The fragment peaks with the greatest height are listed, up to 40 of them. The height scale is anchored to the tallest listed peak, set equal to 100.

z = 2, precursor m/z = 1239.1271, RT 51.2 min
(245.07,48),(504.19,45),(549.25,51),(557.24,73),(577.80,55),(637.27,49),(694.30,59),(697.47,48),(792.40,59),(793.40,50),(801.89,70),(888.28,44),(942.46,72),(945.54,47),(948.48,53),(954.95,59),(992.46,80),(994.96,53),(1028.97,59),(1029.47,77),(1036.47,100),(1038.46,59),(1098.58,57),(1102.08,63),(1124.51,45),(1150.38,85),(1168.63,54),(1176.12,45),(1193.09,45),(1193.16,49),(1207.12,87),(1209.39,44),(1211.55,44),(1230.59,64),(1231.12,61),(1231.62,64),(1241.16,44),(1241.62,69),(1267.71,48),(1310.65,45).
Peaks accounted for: 694.30 y5; 992.46 y8 +SNP; 557.24 b6; 942.46 b10; 1168.63 b12 +LL; 1267.71 b13 +V
Interpretation: AGM(ox)PALQGSILLVSMSNPQYDIR (very likely)
Chemical formula: C107H177N29O34S2; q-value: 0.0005; Protein: Polypyrimidine tract-binding protein 1/2 (PTBP-E, A0AA51YE80); Location: 88-110; Measured neutral mass: 2476.240 Da; Order not shown by the fragments: A1-L6, Q7-I10, S14-M15, S16-P18, Q19-R23

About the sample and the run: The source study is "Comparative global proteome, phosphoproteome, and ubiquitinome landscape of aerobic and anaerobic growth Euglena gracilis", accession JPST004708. Derived from Euglena gracilis. Sample conditions: strain: NIES-48; material: cells; treatment: anaerobic (sealed, dark, no shaking, 2 days); medium: nitrogen-free modified Cramer-Myers medium pH 3.5; extract: K-epsilon-GG ubiquitin remnant peptide enrichment; method: timsTOF HT, 60 min gradient, DDA. The proteins had been digested by trypsin. Expect fragment mass errors of up to 0.5 m/z.